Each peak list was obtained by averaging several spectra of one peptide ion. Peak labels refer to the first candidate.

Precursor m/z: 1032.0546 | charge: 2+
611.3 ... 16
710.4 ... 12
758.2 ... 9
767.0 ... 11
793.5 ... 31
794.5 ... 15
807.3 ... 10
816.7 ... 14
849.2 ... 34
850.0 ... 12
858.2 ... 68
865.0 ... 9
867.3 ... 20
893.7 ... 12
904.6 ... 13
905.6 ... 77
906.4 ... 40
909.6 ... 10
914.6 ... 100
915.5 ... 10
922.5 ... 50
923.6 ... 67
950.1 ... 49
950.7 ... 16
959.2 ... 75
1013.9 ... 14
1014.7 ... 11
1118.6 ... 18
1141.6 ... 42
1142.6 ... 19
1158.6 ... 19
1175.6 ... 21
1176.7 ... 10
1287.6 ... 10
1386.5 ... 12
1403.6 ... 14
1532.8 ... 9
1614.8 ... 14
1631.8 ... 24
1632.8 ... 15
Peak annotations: {"b14^2+": 767.0, "b7": 793.5, "b7 13C": 794.5, "b8-18": 904.6, "b8": 922.5, "b17^2+": 923.6, "b18^2+ or y18-18^2+": 959.2, "y11": 1141.6, "y11 13C": 1142.6, "b11-17": 1158.6, "b11": 1175.6, "b11 13C": 1176.7, "b12-17": 1287.6, "b13": 1403.6, "b14": 1532.8, "b15-17": 1614.8, "b15": 1631.8, "b15 13C": 1632.8}
Potential peptides:
* QITSIHIEPGVEVEVTIAQ (almost certain)
Molecular formula: C91H151N23O31; Monoisotopic mass: 2062.0946 Da; Bonds covered: 7 of 18; Species: Schizosaccharomyces pombe; Stretches of unproven order: Q1-I7, P9-V11, E12-V13, T16-I17, A18-Q19

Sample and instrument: Taxonomy: Schizosaccharomyces pombe. Ion dissociation was performed by CID. Fragment m/z values are accurate only to about 0.5.